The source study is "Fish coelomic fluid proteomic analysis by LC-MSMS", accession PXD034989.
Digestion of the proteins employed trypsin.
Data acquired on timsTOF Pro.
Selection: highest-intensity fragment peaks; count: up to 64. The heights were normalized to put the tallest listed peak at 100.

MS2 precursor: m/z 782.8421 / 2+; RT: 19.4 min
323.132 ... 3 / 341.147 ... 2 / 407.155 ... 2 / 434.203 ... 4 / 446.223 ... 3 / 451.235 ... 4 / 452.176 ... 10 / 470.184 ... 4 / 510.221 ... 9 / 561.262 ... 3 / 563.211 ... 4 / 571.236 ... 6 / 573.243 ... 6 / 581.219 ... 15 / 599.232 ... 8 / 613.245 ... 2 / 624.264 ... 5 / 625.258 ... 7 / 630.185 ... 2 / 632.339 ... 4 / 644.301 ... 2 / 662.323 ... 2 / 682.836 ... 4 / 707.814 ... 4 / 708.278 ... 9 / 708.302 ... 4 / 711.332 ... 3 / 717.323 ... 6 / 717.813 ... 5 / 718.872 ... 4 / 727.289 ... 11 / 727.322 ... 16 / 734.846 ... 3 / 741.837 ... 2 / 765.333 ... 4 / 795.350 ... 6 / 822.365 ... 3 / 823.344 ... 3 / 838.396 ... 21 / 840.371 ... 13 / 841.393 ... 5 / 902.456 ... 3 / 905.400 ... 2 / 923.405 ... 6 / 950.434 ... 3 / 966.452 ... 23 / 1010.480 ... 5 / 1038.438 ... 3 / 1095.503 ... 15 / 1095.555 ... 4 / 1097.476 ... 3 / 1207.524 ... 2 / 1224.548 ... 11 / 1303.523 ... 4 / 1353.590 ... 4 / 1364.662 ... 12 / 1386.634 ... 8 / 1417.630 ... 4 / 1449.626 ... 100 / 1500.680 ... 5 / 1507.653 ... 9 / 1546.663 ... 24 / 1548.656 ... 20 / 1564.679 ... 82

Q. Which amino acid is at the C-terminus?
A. K, lysine.

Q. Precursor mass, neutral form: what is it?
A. It is 1563.670 Da, since (m/z − 1.00728) × 2 gives that value.

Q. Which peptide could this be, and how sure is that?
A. {"GGPEEEQITNTM(+15.99)DK": 0.99}

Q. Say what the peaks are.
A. b4-H2O 323.132 | b4 341.147 | y4-CH4SO 446.223 | b5-H2O 452.176 | b5 470.184 | y4 510.221 | a6 571.236 | b6-H2O 581.219 | b6 599.232 | PEEEQ internal 613.245 | y5 624.264 | y6-NH3 708.278 | b7 727.289 | b8-H2O 822.365 | b8-NH3 823.344 | y7 838.396 | b8 840.371 | y8-CH4SO 902.456 | b9-H2O 923.405 | y8 966.452 | b10-NH3 1038.438 | y9 1095.503 | y10-NH3 1207.524 | y10 1224.548 | b12 1303.523 | y11 1353.590 | y12-CH4SO 1386.634 | y13 1507.653 | p 1564.679

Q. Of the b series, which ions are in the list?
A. b4, b5, b6, b7, b8 and b12.

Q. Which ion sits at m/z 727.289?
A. The identity of the m/z 727.289 peak is b7: the first 7 residues (GGPEEEQ), charge 1+.

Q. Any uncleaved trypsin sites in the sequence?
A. The peptide contains none.

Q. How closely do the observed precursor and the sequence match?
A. Referenced to the computed m/z of 782.8434, the error is -1.7 ppm.